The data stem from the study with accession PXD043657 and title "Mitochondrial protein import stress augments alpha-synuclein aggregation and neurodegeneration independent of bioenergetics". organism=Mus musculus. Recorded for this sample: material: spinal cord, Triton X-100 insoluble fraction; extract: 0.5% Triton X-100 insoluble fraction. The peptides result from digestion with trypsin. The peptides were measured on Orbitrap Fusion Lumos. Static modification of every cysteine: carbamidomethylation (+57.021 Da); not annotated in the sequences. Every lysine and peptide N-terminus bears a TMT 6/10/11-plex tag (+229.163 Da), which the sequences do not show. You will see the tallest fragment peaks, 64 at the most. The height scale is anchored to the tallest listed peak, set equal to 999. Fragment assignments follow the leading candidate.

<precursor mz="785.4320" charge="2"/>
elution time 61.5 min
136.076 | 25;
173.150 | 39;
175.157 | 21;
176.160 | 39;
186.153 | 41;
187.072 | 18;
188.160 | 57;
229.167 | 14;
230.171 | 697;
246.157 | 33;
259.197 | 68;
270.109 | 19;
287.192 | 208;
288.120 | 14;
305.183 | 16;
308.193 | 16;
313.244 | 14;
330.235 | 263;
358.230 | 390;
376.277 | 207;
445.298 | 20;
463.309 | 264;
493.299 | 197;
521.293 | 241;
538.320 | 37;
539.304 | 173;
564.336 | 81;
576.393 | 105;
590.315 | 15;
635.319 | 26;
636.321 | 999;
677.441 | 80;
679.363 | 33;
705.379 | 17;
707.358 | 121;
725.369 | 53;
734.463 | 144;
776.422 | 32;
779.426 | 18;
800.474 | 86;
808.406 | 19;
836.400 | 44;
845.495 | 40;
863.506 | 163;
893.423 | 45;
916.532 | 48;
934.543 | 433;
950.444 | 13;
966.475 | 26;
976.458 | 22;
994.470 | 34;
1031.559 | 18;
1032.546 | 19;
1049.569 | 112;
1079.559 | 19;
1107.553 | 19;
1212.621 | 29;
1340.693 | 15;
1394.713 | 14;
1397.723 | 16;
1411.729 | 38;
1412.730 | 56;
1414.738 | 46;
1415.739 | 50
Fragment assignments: 376.277 (y1) | 463.309 (y2) | 576.393 (y3) | 677.441 (y4) | 734.463 (y5) | 863.506 (y6) | 934.543 (y7) | 1049.569 (y8) | 287.192 (b1) | 358.230 (b2) | 521.293 (b3) | 636.321 (b4) | 707.358 (b5) | 836.400 (b6) | 893.423 (b7) | 994.470 (b8) | 1107.553 (b9) | 445.298 (y2-H2O) | 845.495 (y6-H2O) | 916.532 (y7-H2O) | 1031.559 (y8-H2O) | 1032.546 (y8-NH3) | 976.458 (b8-H2O) | 259.197 (a1) | 330.235 (a2) | 493.299 (a3) | 679.363 (a5) | 808.406 (a6) | 966.475 (a8) | 1079.559 (a9) | 776.422 (prec-H2O^2+) | 187.072 (internal-DA) | 270.109 (internal-Q[+0.9840]GT-H2O) | 288.120 (internal-Q[+0.9840]GT) | 136.076 (imm(Y)) | 230.171 (tag ion)
Peptide call: GAYDAQ[+0.9840]GTLSK 0.99
Modified residues: deamidation on Q6 | Elemental formula: C63[13C]8H114N14[15N]2O23 | Theoretical neutral mass: 1568.8452 Da | Explained intensity: 83% | Order not fixed by the main ion series: none